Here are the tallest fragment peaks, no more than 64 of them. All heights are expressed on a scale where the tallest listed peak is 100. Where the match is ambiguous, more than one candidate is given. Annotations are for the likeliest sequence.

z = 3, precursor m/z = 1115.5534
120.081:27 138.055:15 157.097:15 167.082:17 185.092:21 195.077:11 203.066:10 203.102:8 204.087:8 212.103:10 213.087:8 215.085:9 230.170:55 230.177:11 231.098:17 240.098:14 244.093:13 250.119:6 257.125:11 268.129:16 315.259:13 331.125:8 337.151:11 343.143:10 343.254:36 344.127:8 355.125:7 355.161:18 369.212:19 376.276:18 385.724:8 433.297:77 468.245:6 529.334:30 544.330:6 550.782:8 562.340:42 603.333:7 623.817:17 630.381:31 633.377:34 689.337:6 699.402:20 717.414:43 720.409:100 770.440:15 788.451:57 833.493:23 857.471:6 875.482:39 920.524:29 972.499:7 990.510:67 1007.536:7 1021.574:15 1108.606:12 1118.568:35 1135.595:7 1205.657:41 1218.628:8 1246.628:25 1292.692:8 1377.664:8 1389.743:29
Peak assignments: immonium F at 120.081 | int PS-CO at 157.097 | int PS-H2O at 167.082 | int PS at 185.092 | int SD at 203.066 | int TE-CO at 203.102 | int NP at 212.103 | int TE-H2O at 213.087 | intact tag at 230.170 | int TE at 231.098 | int DQ at 244.093 | int QQ at 257.125 | a_1 at 315.259 | int SDQ at 331.125 | b_1 at 343.254 | y_1 at 376.276 | y_2 at 433.297 | b_2 at 529.334 | y_3-H2O at 544.330 | y_3 at 562.340 | y_10(2+) at 603.333 | b_3 at 630.381 | y_4 at 633.377 | b_4-H2O at 699.402 | b_4 at 717.414 | y_5 at 720.409 | b_5-H2O at 770.440 | b_5 at 788.451 | y_6 at 833.493 | b_6-H2O at 857.471 | b_6 at 875.482 | y_7 at 920.524 | b_7-H2O at 972.499 | b_7 at 990.510 | y_8 at 1021.574 | y_9 at 1108.606 | b_8 at 1118.568 | y_10 at 1205.657 | a_9 at 1218.628 | b_9 at 1246.628 | y_11 at 1292.692 | b_10 at 1377.664 | y_12 at 1389.743
Call: [TMT6plex]-LWTSASDQQMTEFSNPSPSTSISAEGK[TMT6plex] - secure
Mods: a TMT 6/10/11-plex tag on the N-terminus and a TMT 6/10/11-plex tag on K27 | Precursor mass error: +3.0 ppm | Cleavages seen: 22 of 26 | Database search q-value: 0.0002 | Protein: Nucleoporin NDC1 (NDC1, Q9BTX1) | Organism: Homo sapiens | Precursor neutral mass: 3343.638 Da

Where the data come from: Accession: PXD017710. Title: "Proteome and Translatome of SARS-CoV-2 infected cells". The sample comes from Homo sapiens. Sample conditions: run type: fraction series; material: cells; fraction: 5. The sample was digested using trypsin. How were the spectra acquired? On Q Exactive HF, using HCD.